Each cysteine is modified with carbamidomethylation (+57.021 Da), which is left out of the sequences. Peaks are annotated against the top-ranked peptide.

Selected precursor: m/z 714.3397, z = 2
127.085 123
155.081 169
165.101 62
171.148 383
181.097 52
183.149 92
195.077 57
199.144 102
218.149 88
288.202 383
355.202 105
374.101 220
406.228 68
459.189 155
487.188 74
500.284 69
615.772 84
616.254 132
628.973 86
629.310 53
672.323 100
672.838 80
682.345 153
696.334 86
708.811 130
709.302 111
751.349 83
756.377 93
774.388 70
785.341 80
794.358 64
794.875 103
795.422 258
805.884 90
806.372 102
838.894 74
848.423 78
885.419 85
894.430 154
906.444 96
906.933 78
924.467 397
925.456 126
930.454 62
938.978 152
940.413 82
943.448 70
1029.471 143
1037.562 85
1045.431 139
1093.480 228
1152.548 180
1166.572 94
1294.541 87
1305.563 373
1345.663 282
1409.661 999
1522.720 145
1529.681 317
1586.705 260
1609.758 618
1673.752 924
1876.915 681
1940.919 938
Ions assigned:
218.149: y2
374.101: b3-17
406.228: y4
487.188: b4-17
682.345: y6
795.422: y7
906.444: y8-18
924.467: y8
1037.562: y9
Peptide call: QM[Oxidation]DIELFETSAK
Chance of being right: 0.90
Calculated mass: 1426.6650 Da | Precursor error: -0.1 ppm | Matched intensity: 12% | Bond coverage: 6 of 11 | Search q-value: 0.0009 | Organism: Drosophila melanogaster | Measured neutral mass: 1426.665 Da | Order not fixed by the main ion series: Q1-D3, F7-E8, T9-S10, A11-K12

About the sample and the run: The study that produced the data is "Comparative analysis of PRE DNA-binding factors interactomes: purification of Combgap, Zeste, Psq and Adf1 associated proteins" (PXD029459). Sample source (organism): Drosophila melanogaster. Experimental condition: strain: S2 cells; material: nuclear extract; extract: immunoprecipitation eluate. The digestion used trypsin. Instrument for these spectra: Orbitrap Fusion Lumos.